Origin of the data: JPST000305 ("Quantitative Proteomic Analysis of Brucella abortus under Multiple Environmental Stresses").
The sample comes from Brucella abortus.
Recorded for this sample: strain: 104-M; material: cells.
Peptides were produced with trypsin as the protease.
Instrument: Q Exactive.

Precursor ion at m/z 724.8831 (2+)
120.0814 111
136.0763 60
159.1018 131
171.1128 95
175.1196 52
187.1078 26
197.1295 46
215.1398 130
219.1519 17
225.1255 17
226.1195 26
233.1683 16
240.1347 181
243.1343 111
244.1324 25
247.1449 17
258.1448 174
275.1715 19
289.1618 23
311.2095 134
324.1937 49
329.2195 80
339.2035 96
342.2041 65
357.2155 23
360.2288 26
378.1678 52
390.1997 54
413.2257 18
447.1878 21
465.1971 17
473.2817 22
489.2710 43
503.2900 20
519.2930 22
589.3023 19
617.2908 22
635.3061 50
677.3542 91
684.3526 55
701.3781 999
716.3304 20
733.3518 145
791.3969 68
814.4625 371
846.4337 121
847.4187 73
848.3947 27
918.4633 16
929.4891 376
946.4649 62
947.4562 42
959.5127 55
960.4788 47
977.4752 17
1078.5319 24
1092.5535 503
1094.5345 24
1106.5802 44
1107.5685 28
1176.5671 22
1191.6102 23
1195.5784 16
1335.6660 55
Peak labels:
y1 175.1196
y2 289.1618
y4 473.2817
y6 701.3781
y7 814.4625
y8 929.4891
y9 1092.5535
y10 1191.6102
y12 1335.6660
b2 171.1128
b3 258.1448
b4 357.2155
b6 635.3061
y6-17 684.3526
b3-18 240.1347
b4-18 339.2035
b6-18 617.2908
a4 329.2195
internal-SV 187.1078
internal-VYD 378.1678
internal-IPMA 413.2257
internal-SVYD 465.1971
Y immonium 136.0763
Proposed sequence: LGSVYDIPMALNR (very high, 99%)
Modifications: none | Monoisotopic mass: 1447.7493 Da | Share of listed intensity explained: 62% | Cleavages seen: 10 of 12 | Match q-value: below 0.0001 | Species: Brucella abortus | Observed mass: 1447.752 Da